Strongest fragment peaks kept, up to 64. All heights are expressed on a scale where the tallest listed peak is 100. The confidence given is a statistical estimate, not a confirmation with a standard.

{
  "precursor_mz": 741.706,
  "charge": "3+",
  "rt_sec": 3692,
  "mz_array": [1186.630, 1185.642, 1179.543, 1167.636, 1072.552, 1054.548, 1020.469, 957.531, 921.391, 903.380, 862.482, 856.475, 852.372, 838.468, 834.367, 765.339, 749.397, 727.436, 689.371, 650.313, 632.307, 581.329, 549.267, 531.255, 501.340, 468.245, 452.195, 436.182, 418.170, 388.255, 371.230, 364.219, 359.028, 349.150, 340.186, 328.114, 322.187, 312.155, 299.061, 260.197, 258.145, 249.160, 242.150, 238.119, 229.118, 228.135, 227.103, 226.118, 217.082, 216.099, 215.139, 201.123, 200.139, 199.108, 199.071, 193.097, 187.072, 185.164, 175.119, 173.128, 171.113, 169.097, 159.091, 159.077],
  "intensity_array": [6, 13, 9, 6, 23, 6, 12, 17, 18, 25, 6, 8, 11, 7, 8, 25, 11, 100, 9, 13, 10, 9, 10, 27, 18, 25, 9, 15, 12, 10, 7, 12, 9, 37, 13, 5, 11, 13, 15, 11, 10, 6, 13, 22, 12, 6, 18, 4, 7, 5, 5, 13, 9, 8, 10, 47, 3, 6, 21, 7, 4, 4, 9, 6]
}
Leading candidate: [+57.0215]-YQSLTDSSVLDTEPELQIK, 0.75
Measured neutral mass: 2222.096 Da
What each peak is:
ion	m/z
y2 +IK	260.197
y3 +Q	388.255
y4 +L	501.340
y6 +PE	727.436
y6++	364.219
y7 +E	856.475
y8 +T	957.531
y9 +D	1072.552
y10 +L	1185.642
b2 +[+57.0215]-YQ	349.150
b3 +S	436.182
b4 +L	549.267
b5 +T	650.313
b6 +D	765.339
b7 +S	852.372
y3-NH3	371.230
y7-H2O	838.468
y9-H2O	1054.548
b3-H2O	418.170
b4-H2O	531.255
b5-H2O	632.307
b7-H2O	834.367
b8-H2O	921.391
b9-H2O	1020.469
a1	193.097
internal SL-CO	173.128
internal TD-H2O	199.071
internal EP-CO	199.108
internal SL	201.123
internal LT	215.139
internal QS	216.099
internal TD	217.082
internal EP	227.103
internal LD	229.118
internal LQ	242.150
internal PEL	340.186
internal PELQ	468.245
internal PELQI	581.329

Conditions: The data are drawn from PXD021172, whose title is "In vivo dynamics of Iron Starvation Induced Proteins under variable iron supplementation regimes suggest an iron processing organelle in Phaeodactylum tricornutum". The biological material was derived from Phaeodactylum tricornutum. Sample conditions: material: cells. Proteins were cut into peptides with trypsin. Spectra from Q Exactive Plus.